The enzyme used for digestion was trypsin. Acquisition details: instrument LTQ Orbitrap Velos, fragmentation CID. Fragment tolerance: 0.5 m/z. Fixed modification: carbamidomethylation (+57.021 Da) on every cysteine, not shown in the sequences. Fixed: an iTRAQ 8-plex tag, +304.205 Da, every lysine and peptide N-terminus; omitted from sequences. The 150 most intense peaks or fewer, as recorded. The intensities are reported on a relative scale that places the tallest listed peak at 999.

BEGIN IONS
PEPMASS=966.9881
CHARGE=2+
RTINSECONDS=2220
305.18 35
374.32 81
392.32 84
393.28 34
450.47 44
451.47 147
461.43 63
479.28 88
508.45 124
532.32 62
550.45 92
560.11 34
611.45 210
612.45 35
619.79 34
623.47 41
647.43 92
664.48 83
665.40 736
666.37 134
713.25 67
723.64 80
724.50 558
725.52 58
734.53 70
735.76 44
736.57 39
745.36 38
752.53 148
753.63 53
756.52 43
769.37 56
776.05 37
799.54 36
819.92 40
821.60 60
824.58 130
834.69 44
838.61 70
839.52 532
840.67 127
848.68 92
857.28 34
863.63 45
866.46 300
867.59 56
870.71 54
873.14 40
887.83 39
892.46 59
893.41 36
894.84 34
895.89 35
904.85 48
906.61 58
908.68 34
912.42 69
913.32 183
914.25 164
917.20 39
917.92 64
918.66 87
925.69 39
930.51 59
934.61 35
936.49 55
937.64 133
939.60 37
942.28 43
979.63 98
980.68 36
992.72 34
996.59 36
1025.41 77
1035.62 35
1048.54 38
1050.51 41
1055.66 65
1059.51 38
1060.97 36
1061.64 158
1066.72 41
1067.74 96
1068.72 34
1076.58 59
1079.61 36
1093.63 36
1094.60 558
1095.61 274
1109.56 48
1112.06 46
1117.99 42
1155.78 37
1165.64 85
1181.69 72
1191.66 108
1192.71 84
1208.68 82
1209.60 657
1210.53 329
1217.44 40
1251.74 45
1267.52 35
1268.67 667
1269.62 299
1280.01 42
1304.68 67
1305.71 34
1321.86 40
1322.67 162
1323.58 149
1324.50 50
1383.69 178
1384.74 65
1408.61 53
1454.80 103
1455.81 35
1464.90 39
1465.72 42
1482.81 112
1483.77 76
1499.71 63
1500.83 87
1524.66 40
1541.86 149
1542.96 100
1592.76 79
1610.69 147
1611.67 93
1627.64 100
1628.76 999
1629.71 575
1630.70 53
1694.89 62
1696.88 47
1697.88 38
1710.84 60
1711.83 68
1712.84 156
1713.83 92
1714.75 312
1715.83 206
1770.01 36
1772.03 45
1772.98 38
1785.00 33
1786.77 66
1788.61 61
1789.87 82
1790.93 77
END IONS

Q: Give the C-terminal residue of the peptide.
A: It is lysine (K).

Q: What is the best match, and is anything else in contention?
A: SSADSNLDDICK - almost certain

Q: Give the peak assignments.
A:
611.45 y2
724.50 y3
839.52 y4
1067.74 y6
1181.69 y7
1268.67 y8
1383.69 y9
1454.80 y10
1541.86 y11
392.32 b1
479.28 b2
550.45 b3
665.40 b4
752.53 b5
866.46 b6
979.63 b7
1094.60 b8
1209.60 b9
1322.67 b10
1482.81 b11
821.60 y4-H2O
936.49 y5-H2O
1251.74 y8-NH3
532.32 b3-H2O
647.43 b4-H2O
1076.58 b8-H2O
1191.66 b9-H2O
1304.68 b10-H2O
1465.72 b11-NH3
451.47 y1 or a2
612.45 y2 iso1
666.37 b4 iso1
725.52 y3 iso1
753.63 b5 iso1
840.67 y4 iso1
867.59 b6 iso1
980.68 b7 iso1
1068.72 y6 iso1
1095.61 b8 iso1
1192.71 b9-H2O iso1
1210.53 b9 iso1
1269.62 y8 iso1
1323.58 b10 iso1
1384.74 y9 iso1
1455.81 y10 iso1
1483.77 b11 iso1
1542.96 y11 iso1